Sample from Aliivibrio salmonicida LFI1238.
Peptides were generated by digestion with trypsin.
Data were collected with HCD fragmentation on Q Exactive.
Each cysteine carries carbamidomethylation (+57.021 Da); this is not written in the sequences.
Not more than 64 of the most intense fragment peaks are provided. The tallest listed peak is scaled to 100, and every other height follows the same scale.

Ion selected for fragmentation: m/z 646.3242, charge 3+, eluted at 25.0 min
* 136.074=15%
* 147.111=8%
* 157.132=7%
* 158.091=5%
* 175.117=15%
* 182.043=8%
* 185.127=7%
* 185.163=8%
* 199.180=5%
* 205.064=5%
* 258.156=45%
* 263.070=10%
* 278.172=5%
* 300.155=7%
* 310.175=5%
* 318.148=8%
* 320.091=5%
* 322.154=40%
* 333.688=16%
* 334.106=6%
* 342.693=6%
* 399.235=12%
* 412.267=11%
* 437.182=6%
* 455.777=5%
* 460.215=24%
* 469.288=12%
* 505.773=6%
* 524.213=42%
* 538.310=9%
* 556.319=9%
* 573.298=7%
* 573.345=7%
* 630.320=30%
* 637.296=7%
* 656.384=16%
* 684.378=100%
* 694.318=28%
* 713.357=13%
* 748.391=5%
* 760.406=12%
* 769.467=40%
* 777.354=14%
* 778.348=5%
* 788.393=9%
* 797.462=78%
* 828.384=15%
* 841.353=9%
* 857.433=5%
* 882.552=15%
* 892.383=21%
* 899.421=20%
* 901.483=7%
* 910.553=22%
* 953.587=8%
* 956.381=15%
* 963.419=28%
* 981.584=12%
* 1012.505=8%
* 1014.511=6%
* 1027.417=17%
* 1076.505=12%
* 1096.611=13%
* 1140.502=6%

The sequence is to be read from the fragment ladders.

The 3+ precursor ion, m/z 646.3242, has neutral mass 1935.951 Da.

y fragments, read from the C-terminus, starting with one water and one proton (19.018):
y1 175.117: +156.099 = R
y2 322.154: +147.037 = M(+15.99)
y3 437.182: +115.028 = D
y4 524.213: +87.031 = S
y5 637.296: +113.083 = L/I
y6 694.318: +57.022 = G
y7 841.353: +147.035 = M(+15.99)
y8 956.381: +115.028 = D
y9 1027.417: +71.036 = A
y10 1140.502: +113.085 = L/I
The whole peptide (MH+) lies 796.46 above the last y ion, matching a gap, not read here

Start at 1.007 (a proton) and follow the b series from the N-terminus:
b(n) 412.267: +411.260 = a gap, not read here
b(n) 469.288: +57.021 = G
b(n) 556.319: +87.031 = S
b(n) 684.378: +128.059 = Q
b(n) 797.462: +113.084 = L/I
b(n) 910.553: +113.091 = L/I
b(n) 981.584: +71.031 = A
b(n) 1096.611: +115.027 = D

Partial sequence: <411.260>GSQLLADM(+15.99)GLSDM(+15.99)R. Mass does not tell L from I, so L stands for either.

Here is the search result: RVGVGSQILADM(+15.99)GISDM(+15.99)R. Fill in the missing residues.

411.260: RVGV, 411.259 by calculation
Its calculated mass is 1935.951 Da, and the precursor gives 1935.951.

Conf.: very strong
Ion assignments:
ion	m/z
y1+	175.117
y2+	322.154
y3+	437.182
y4+	524.213
y5+	637.296
y6+	694.318
y7+	841.353
y8+	956.381
y9+	1027.417
y10+	1140.502
b4+	412.267
b5+	469.288
b6+	556.319
b7+	684.378
b7++	342.693
b8+	797.462
b8++	399.235
b9+	910.553
b9++	455.777
b10+	981.584
b11+	1096.611
y1-NH3+	158.091
y2-CH4SO+	258.156
y4-CH4SO+	460.215
y5-CH4SO+	573.298
y6-CH4SO+	630.320
y7-CH4SO+	777.354
y8-CH4SO+	892.383
y9-CH4SO+	963.419
y10-CH4SO+	1076.505
b6-H2O+	538.310
b7-H2O++	333.688
a7+	656.384
a8+	769.467
a9+	882.552
a10+	953.587
int. LA-CO	157.132
int. LA	185.127
int. M(+15.99)G	205.064
int. DM(+15.99)	263.070
int. LAD	300.155
int. M(+15.99)GI	318.148
int. DM(+15.99)G	320.091
int. ADM(+15.99)	334.106